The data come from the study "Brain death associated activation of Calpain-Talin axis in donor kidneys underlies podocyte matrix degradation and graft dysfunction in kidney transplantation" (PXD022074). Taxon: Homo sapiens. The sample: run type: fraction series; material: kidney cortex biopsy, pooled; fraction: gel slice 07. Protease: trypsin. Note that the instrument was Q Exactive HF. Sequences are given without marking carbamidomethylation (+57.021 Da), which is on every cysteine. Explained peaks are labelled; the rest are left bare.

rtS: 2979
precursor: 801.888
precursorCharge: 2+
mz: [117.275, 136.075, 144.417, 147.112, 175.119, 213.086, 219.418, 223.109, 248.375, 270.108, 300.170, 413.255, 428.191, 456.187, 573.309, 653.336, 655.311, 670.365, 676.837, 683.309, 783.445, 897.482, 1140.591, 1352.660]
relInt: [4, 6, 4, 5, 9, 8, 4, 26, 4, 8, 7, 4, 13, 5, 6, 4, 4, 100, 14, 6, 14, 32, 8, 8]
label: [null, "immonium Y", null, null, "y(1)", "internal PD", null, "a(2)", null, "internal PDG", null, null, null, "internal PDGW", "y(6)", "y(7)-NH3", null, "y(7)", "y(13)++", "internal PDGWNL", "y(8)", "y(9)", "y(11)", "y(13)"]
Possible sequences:
  SYPDGWNLPGGGVQR (very high)
Calculated monoisotopic mass: 1601.7587 Da
Share of listed intensity explained: 84%
Cleavages seen: 7 of 14
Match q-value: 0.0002
Protein: Glutamate carboxypeptidase 2 (FOLH1, Q04609)
Precursor neutral mass: 1601.761 Da
Order not shown by the fragments: S1-Y2, P3-D4, G5-W6, G10-Q14